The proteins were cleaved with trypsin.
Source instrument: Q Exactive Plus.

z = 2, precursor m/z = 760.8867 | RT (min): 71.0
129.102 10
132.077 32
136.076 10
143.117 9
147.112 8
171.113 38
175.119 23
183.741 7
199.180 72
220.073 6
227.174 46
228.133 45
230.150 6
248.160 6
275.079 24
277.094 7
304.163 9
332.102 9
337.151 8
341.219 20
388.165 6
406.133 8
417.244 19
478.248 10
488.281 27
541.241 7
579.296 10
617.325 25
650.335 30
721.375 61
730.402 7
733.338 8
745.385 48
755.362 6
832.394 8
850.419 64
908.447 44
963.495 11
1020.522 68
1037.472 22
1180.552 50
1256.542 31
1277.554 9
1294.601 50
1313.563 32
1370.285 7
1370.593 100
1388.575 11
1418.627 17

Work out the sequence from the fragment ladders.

The precursor's neutral mass is 1519.759 Da, given m/z 760.8867 and charge 2+.

y series, C-terminal residue first, counted from water plus a proton (19.018):
y1 147.112: +128.094 = K
y2 248.160: +101.048 = T
y4 478.248: +230.088 = possibly E + T
y5 579.296: +101.048 = T
y6 650.335: +71.039 = A
y7 721.375: +71.040 = A
y8 850.419: +129.044 = E
y9 963.495: +113.076 = L/I
y10 1020.522: +57.027 = G
y11 1180.552: +160.030 = C(+57.02)
y12 1294.601: +114.049 = N
Final y -> MH+: 226.17 = a gap consistent with L/I + L/I

b ions read from the N-terminal end; the starting point is a proton (1.007):
b2 227.174: +226.167 = a gap consistent with L/I + L/I
b3 341.219: +114.045 = N

Putting the steps together: [226.167]NC(+57.02)GLEAAT[230.088]TK. This is not a full sequence. I and L are not distinguished.

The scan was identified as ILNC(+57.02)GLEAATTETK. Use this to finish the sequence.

- IL: calculated 226.168, observed 226.167
- TE: calculated 230.090, observed 230.088
Total: 1519.755 Da calculated, 1519.759 Da from the precursor.

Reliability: near certain, 99%
Ions assigned: 147.112 is y1, 248.160 is y2, 478.248 is y4, 579.296 is y5, 650.335 is y6, 721.375 is y7, 850.419 is y8, 963.495 is y9, 1020.522 is y10, 1180.552 is y11, 1294.601 is y12, 227.174 is b2, 341.219 is b3, 129.102 is y1-H2O, 230.150 is y2-H2O, 832.394 is y8-H2O, 1277.554 is y12-NH3, 541.241 is b5-NH3, 199.180 is a2, 143.117 is internal GL-CO, 171.113 is internal GL, 228.133 is internal LN, 275.079 is internal NC(+57.02), 332.102 is internal NC(+57.02)G, 388.165 is internal LNC(+57.02)